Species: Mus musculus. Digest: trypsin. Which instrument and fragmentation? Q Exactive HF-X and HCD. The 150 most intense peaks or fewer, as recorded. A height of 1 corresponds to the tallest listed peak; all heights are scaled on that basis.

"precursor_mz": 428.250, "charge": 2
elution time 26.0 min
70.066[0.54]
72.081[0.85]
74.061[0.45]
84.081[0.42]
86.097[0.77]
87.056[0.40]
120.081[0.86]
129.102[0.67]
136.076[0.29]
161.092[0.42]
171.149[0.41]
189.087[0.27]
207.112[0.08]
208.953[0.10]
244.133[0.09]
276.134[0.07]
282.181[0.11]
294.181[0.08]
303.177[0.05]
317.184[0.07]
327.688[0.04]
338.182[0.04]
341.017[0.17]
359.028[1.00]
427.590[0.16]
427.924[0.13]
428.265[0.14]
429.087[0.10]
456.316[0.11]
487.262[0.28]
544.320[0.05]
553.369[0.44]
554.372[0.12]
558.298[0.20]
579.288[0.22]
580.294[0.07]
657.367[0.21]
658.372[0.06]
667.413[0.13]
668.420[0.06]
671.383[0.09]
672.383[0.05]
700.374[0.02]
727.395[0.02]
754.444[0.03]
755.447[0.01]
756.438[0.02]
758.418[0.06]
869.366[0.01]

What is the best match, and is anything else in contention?
- TSNPPVIK, 0.98

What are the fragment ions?
- 70.066: imm(P)
- 72.081: imm(V)
- 74.061: a1+
- 84.081: imm(K-NH3)
- 86.097: imm(L/I)
- 87.056: imm(N)
- 129.102: y1-H2O+
- 161.092: a2+
- 189.087: b2+
- 294.181: internal-PPV
- 456.316: y4+
- 553.369: y5+
- 554.372: y5+ isotope
- 667.413: y6+
- 668.420: y6+ isotope
- 754.444: y7+
- 755.447: y7+ isotope

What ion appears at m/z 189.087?
The peak at m/z 189.087 belongs to b2+, i.e. the first 2 residues (TS), charge 1+.

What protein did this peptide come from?
Zinc finger protein 106 (Znf106, O88466), residues 415 to 422; it is shared, with other genes numbering 1.

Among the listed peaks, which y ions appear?
y4, y5, y6 and y7.

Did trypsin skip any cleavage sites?
It has none.